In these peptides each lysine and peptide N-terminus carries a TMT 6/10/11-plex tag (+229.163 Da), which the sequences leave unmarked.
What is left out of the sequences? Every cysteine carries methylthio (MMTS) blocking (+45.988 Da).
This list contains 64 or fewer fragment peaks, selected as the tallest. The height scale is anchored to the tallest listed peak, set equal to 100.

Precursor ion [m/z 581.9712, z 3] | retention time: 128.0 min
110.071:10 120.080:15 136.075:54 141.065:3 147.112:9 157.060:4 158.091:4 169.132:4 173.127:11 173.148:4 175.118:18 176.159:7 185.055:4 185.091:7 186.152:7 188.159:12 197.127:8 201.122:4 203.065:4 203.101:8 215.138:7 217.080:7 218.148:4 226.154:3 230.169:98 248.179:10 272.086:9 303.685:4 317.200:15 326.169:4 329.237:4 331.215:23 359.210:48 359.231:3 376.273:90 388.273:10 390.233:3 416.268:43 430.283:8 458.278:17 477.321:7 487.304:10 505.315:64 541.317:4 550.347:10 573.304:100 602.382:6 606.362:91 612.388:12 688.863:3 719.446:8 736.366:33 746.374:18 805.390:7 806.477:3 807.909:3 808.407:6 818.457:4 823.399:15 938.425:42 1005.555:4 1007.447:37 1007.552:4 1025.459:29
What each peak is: 573.304 [b3]; 230.169 [whole tag]; 606.362 [y3]; 376.273 [y1]; 505.315 [y2]; 136.075 [immonium Y]; 359.210 [b1]; 938.425 [b6]; 1007.447 [b7-H2O]; 736.366 [b4]; 1025.459 [b7]; 331.215 [a1]; 458.278 [b2]; 823.399 [b5]; 173.127 [internal SL-CO]; 487.304 [y2-H2O]; 430.283 [a2]; 719.446 [y4]; 197.127 [internal LT-H2O]; 805.390 [b5-H2O]; 215.138 [internal LT]; 203.065 [internal SD]; 201.122 [internal SL]; 185.055 [internal SD-H2O]; 303.685 [y3++]; 806.477 [y5]
Peptide call: EVDYSDSLTEK
Match confidence: 99%
Modified residues: only the fixed ones | Theoretical neutral mass: 1742.8980 Da | Matched intensity: 73% | Bonds covered: 10 of 10 | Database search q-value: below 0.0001 | Neutral mass: 1742.892 Da | Stretches of unproven order: none

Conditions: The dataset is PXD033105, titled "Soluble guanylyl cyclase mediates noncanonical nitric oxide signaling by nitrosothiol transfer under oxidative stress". The study covers Mus musculus and Rattus norvegicus. Protein digestion was performed with trypsin. Spectra were acquired on Q Exactive HF.